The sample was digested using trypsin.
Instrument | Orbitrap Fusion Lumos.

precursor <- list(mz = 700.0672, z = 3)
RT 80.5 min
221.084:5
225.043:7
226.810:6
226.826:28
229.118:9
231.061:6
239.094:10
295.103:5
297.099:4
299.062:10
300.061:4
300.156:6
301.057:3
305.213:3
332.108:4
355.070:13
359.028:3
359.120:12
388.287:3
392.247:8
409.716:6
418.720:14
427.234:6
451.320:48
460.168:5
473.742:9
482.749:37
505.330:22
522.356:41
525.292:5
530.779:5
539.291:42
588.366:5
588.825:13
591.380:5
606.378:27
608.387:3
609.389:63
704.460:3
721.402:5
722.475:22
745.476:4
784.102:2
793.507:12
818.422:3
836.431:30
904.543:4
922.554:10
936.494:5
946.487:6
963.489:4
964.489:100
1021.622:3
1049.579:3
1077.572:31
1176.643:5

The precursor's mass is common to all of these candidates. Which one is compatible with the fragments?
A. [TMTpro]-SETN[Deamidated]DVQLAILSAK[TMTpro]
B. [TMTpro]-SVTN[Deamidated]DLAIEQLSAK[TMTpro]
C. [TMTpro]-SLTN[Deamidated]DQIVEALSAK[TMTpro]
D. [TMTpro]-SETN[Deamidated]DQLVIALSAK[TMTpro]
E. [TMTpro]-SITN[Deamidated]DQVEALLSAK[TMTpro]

Option: C; peptide: [TMTpro]-SLTN[Deamidated]DQIVEALSAK[TMTpro].

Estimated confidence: almost certain
Peak annotations: [(451.320, "y1"), (522.356, "y2"), (609.389, "y3"), (722.475, "y4"), (793.507, "y5"), (922.554, "y6"), (1021.622, "y7"), (392.247, "b1"), (505.330, "b2"), (606.378, "b3"), (721.402, "b4"), (836.431, "b5"), (964.489, "b6"), (1077.572, "b7"), (1176.643, "b8"), (591.380, "y3-H2O"), (704.460, "y4-H2O"), (904.543, "y6-H2O"), (588.366, "b3-H2O"), (818.422, "b5-H2O"), (946.487, "b6-H2O"), (936.494, "a6"), (1049.579, "a7"), (229.118, "int. VE"), (231.061, "int. N[Deamidated]D"), (300.156, "int. VEA"), (332.108, "int. TN[Deamidated]D"), (359.120, "int. N[Deamidated]DQ"), (460.168, "int. TN[Deamidated]DQ"), (305.213, "cleaved tag")]